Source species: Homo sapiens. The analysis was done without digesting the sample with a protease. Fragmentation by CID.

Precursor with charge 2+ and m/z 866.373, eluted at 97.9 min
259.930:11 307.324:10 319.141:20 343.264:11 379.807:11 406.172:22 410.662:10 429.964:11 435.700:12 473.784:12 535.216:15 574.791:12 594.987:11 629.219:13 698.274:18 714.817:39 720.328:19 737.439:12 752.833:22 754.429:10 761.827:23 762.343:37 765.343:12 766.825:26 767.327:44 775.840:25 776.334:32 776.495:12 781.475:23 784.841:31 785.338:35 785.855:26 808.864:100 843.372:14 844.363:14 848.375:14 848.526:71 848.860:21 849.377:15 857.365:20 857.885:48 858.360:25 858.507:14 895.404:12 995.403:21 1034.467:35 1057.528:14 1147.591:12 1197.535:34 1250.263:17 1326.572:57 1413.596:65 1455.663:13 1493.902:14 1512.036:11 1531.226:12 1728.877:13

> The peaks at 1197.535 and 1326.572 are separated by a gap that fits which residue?
The peaks are 129.037 apart, matching glutamate (E) with residue mass 129.043.

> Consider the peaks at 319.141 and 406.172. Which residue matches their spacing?
A residue mass of 87.032, that of serine (S), matches the observed gap of 87.031.

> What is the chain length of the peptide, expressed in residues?
Number of residues: 13.

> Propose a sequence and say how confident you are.
DSTPYRQWYESHY
Assignment confidence: almost certain, 99%

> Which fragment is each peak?
y2 (319.141), y3 (406.172), y4 (535.216), y5 (698.274), y10++ (714.817), y11++ (765.343), y12++ (808.864), b6 (720.328), b7 (848.375), b8 (1034.467), b9 (1197.535), b10 (1326.572), b11 (1413.596), b12++ (775.840), y7-NH3 (995.403), b12-H2O++ (766.825), b12-NH3++ (767.327), parent-H2O++ (857.365), b7 M+1 (849.377)

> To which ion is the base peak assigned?
m/z 808.864 is y12++: the last 12 residues (STPYRQWYESHY), charge 2+.